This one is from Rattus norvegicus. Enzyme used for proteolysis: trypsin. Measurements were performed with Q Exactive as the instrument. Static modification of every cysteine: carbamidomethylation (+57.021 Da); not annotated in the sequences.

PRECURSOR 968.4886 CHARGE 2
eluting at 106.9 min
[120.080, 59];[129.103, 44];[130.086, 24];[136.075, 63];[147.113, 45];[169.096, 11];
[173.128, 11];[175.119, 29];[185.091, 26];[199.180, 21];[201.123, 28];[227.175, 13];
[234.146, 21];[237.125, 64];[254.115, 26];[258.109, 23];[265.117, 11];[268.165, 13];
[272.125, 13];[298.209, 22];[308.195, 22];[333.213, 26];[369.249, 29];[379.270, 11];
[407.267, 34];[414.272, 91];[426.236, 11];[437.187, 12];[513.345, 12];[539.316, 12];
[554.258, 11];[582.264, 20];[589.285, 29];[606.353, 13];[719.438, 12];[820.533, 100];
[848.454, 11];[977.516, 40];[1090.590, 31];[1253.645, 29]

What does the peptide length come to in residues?
It has 17 residues.

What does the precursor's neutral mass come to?
1934.963 Da, i.e. (m/z − 1.00728) × 2.

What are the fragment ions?
147.113 (y1 +K); 234.146 (y2 +S); 333.213 (y3 +V); 606.353 (y6 +SSV); 719.438 (y7 +I); 977.516 (y9 +EE); 1090.590 (y10 +L); 1253.645 (y11 +Y); 265.117 (b2 +TY); 129.103 (y1-H2O); 130.086 (y1-NH3); 414.272 (y4-H2O); 237.125 (a2); 173.128 (int(IS-CO)); 185.091 (int(PS)); 201.123 (int(IS)); 254.115 (int(PSS-H2O)); 272.125 (int(PSS)); 120.080 (immonium F); 136.075 (immonium Y)

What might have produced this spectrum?
TYPSSFYLEEISSVVSK
Probability correct: 90%
Could also be: none found

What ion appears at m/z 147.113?
You are looking at y1 at m/z 147.113, which corresponds to the last residue (K), charge 1+.

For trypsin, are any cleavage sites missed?
Missed sites: 0.

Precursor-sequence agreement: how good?
Theoretical m/z 968.4829; mass error +5.8 ppm.

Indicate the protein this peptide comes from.
Transcription elongation factor, mitochondrial (Tefm, Q4KM51), residues 209 to 225; number of other genes with the same peptide: 1.